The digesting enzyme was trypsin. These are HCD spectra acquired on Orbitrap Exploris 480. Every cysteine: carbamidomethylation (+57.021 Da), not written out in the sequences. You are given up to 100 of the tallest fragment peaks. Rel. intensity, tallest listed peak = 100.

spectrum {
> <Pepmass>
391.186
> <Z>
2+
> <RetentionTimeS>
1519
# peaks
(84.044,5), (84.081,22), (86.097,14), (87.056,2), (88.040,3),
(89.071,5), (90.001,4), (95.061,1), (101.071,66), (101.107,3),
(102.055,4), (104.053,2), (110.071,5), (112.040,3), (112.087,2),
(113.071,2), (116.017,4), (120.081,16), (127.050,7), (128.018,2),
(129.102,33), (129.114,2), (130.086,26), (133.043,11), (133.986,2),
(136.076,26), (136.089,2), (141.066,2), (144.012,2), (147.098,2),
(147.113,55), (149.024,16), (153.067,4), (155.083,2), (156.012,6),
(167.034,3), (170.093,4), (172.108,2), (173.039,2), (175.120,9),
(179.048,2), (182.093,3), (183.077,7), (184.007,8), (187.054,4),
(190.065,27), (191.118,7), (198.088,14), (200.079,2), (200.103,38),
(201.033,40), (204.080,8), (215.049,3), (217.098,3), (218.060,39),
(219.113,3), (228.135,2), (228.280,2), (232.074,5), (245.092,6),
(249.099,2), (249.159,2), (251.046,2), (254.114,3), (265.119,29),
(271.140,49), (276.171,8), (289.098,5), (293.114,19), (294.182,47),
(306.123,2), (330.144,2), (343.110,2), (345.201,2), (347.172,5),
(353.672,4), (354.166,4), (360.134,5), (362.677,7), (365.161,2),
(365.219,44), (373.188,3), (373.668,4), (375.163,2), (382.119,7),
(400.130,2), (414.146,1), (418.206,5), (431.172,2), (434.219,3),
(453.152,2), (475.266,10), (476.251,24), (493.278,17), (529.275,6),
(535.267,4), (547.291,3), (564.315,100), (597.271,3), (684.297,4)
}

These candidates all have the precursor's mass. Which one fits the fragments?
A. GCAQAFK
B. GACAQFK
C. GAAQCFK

A. Counting the matched b and y ions gives 8 for A, 6 for B and 4 for C.

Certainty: confident, 99%
Peak assignments: 147.113 -> y1 | 294.182 -> y2 | 365.219 -> y3 | 493.278 -> y4 | 564.315 -> y5 | 362.677 -> y6 2+ | 218.060 -> b2 | 289.098 -> b3 | 129.102 -> y1-H2O | 130.086 -> y1-NH3 | 276.171 -> y2-H2O | 475.266 -> y4-H2O | 476.251 -> y4-NH3 | 547.291 -> y5-NH3 | 354.166 -> y6-NH3 2+ | 400.130 -> b4-NH3 | 190.065 -> a2 | 271.140 -> int(AQA) | 347.172 -> int(QAF) | 360.134 -> int(CAQ) | 418.206 -> int(AQAF) | 431.172 -> int(CAQA) | 84.044 -> imm. Q-NH3 | 84.081 -> imm. K-NH3 | 101.071 -> imm. Q | 101.107 -> imm. K | 120.081 -> imm. F | 133.043 -> imm. C(cam)